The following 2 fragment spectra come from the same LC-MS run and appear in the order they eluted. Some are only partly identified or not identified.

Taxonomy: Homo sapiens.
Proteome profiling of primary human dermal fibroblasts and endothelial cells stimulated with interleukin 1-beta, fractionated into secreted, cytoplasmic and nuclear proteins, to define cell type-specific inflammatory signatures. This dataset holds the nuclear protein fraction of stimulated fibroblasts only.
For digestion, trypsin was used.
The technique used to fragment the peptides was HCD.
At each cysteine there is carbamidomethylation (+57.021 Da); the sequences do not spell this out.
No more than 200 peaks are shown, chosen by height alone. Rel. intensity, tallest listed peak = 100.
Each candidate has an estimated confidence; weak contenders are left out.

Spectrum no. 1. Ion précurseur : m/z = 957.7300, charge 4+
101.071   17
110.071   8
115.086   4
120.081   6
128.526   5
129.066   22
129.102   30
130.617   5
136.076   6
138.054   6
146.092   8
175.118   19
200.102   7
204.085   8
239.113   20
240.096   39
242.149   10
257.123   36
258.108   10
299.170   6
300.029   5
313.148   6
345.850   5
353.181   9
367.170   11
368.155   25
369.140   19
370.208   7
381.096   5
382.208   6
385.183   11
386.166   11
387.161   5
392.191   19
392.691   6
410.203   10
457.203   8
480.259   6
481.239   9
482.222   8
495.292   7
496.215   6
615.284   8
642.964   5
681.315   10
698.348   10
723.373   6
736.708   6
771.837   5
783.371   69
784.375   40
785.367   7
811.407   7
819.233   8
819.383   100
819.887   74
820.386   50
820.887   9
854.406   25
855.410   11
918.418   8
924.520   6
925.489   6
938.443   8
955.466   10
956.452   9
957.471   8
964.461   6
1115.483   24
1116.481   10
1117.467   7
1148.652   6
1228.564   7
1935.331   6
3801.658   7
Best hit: AQQEQLLLQKQ[+0.9840]LQQQQQQPPSQLCTAPASSHER, probability 10%; alternatively AQQEQLLLQKQLQ[+0.9840]QQQQQPPSQLCTAPASSHER, probability 10%; alternatively AQQEQLLLQKQLQQQQQ[+0.9840]QPPSQLCTAPASSHER, probability 10%; alternatively AQQEQLLLQKQLQQQQQQ[+0.9840]PPSQLCTAPASSHER, probability 10%
Peak annotations, assuming the first:
101.07 → Q immonium
110.07 → H immonium
175.12 → y1
200.10 → b2
240.10 → internal-QE-H2O
242.15 → internal-QL
257.12 → internal-QQ
258.11 → internal-QE
313.15 → internal-PSQ
368.16 → internal-QQE-H2O
370.21 → internal-LQQ
385.18 → internal-QQQ
386.17 → internal-QQE
392.19 → y7++
392.69 → y7++ 13C
410.20 → y11+++
457.20 → b4
615.28 → y5
681.32 → b6-NH3
698.35 → b6
783.37 → y7
784.38 → y7 13C
819.38 → y15++
819.89 → y15++ 13C
820.39 → y15++ 13C2
820.89 → y15++ 13C3
854.41 → y8
855.41 → y8 13C
924.52 → b8
938.44 → y9-NH3
955.47 → y9
1115.48 → y10
1116.48 → y10 13C
1228.56 → y11

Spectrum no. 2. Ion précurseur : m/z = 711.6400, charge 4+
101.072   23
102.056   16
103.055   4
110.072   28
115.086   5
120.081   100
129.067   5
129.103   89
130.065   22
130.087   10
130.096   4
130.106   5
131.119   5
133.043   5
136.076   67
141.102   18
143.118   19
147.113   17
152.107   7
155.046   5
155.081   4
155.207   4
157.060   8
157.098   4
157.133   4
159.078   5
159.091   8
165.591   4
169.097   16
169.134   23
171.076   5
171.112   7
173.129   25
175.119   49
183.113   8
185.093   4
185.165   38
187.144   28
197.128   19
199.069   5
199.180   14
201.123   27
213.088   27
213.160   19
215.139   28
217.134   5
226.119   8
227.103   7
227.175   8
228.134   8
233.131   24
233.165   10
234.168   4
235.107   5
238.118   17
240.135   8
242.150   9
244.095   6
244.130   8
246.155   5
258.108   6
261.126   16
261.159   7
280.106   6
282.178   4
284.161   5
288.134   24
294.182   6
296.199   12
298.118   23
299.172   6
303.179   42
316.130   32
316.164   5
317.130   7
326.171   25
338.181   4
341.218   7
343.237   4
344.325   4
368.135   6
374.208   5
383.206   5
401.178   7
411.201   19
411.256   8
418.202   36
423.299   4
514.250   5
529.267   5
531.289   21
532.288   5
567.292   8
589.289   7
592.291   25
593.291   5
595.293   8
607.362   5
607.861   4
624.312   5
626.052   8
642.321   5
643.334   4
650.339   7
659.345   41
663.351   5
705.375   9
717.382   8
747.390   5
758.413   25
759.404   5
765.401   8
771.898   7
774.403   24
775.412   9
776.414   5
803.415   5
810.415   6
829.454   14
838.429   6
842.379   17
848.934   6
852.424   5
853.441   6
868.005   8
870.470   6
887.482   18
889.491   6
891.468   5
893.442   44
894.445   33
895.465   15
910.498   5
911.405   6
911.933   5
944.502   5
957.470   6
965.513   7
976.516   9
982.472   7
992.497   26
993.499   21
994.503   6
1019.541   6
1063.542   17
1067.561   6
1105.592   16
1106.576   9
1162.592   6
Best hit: LTVTSLQETGLKVNQPASFAVQLN[+0.9840]GAR, probability 90%
Error: +4.2 ppm
Matched intensity: 28%
Cleavages seen: 12 of 26
Protein: Filamin-C (FLNC, Q14315)
Species: Homo sapiens
Peak annotations:
101.07 → Q immonium
102.06 → E immonium
120.08 → F immonium
175.12 → y1
187.14 → a2
197.13 → b2-H2O
215.14 → b2
244.10 → internal-N[+0.9840]GA
246.16 → y2
296.20 → b3-H2O
299.17 → internal-AVQ
303.18 → y3
341.22 → internal-VQL
401.18 → y4-NH3
411.20 → internal-NQPA
418.20 → y4
531.29 → y5
532.29 → y5 13C
642.32 → y6-NH3
659.35 → y6
758.41 → y7
810.42 → y23+++
829.45 → y8
976.52 → y9
1063.54 → y10
1106.58 → y21-NH3++